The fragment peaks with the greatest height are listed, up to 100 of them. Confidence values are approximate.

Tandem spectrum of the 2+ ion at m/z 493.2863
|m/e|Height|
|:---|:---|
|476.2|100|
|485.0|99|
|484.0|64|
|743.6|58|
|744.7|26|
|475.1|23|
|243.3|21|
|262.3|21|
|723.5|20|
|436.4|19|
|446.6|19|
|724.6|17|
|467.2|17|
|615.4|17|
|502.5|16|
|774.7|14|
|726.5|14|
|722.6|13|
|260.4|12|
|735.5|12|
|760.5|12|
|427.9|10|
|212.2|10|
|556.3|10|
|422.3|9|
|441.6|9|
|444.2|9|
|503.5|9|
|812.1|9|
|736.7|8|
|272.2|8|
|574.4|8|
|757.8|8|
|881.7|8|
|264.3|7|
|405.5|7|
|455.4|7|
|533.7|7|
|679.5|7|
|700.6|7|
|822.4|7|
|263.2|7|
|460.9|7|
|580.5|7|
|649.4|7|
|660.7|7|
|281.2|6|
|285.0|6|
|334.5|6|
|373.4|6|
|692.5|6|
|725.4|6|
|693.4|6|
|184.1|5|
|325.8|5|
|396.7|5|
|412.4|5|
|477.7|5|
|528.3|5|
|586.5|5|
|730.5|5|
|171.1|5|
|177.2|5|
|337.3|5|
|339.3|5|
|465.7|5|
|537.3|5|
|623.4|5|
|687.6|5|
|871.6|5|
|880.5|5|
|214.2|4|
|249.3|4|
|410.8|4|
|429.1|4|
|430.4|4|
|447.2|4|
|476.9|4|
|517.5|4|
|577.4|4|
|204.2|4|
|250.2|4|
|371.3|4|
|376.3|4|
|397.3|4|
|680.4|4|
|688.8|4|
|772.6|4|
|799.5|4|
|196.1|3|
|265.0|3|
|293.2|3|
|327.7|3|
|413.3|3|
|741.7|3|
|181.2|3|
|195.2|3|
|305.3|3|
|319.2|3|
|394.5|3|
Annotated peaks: y2 at 260.4, y3 at 373.4, y4 at 502.5, y6 at 743.6, y7 at 871.6, y7^2 at 436.4, b2 at 243.3, b3 at 371.3, b6 at 726.5, parent-H2O^2 at 484.0, y6 13C at 744.7
Proposed sequence: NQQIEIIK - 0.95
PTMs: none
Chemical formula: C43H76N12O14
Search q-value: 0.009

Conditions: Organisms in this study: Bathymodiolus thermophilus and Bathymodiolus azoricus. Recorded for this sample: material: gill tissue. Digestion: trypsin. Low-resolution MS/MS; allow 0.5 m/z on fragment masses.